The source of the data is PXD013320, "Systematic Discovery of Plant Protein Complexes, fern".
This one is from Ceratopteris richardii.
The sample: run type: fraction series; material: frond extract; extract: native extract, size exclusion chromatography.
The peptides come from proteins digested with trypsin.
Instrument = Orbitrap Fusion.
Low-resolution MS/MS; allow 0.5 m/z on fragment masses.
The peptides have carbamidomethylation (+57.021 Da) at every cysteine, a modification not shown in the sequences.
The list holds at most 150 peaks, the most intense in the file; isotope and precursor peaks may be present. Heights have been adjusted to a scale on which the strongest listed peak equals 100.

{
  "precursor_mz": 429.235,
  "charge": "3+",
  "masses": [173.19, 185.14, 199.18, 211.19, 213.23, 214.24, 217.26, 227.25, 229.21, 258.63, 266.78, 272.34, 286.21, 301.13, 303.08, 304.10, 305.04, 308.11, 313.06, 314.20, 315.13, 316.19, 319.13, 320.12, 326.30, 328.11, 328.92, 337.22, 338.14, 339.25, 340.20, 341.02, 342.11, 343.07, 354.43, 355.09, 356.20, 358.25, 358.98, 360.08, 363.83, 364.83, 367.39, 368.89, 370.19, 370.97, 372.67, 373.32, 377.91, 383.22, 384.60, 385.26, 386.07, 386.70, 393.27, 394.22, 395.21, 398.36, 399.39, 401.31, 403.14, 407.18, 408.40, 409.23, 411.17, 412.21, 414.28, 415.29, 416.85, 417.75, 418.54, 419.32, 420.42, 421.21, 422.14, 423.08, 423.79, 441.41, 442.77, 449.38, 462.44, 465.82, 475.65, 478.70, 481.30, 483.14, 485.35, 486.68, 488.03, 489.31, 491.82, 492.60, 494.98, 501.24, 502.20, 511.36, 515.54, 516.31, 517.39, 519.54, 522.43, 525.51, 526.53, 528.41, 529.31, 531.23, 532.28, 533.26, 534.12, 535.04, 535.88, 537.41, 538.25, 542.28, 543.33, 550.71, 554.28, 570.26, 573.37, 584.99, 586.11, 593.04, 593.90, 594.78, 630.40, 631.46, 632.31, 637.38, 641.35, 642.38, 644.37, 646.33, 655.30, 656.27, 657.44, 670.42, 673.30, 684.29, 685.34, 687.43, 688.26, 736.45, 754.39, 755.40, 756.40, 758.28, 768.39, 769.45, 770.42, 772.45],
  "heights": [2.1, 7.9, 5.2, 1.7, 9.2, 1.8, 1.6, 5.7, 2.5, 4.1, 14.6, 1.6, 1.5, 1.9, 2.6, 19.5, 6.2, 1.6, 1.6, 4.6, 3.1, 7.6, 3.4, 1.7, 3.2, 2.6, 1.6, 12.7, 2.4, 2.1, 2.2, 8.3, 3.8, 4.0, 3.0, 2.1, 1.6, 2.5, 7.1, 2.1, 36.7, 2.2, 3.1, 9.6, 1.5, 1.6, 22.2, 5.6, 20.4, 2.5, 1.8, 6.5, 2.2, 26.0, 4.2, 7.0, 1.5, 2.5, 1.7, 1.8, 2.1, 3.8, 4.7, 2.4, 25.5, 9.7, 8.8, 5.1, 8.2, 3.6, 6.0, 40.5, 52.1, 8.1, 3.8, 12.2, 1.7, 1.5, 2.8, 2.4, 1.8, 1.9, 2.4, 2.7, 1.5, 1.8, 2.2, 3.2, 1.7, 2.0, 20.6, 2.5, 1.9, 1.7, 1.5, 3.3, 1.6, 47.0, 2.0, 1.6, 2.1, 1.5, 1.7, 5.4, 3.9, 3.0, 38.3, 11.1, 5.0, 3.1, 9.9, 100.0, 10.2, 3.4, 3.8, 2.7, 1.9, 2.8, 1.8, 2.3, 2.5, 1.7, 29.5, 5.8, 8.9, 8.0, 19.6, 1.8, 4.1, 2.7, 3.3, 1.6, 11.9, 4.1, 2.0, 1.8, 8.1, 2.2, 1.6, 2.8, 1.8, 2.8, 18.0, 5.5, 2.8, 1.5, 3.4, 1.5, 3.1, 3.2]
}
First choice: VLTHGFVLDER
How sure: very strong
Explained intensity: 36%
Bonds covered: 7 of 10
Residues the ladder does not order: H4-F6, E10-R11
What each peak is:
* 537.41 = y9^2+
* 419.32 = y3
* 532.28 = y4
* 593.90 = y10^2+
* 491.82 = b9^2+
* 377.91 = b7^2+
* 304.10 = y2
* 754.39 = b7
* 266.78 = y4^2+
* 655.30 = b6
* 533.26 = y4 13C
* 368.89 = b7-H2O^2+
* 213.23 = b2
* 185.14 = a2
* 755.40 = b7 13C
* 314.20 = b3
* 656.27 = b6 13C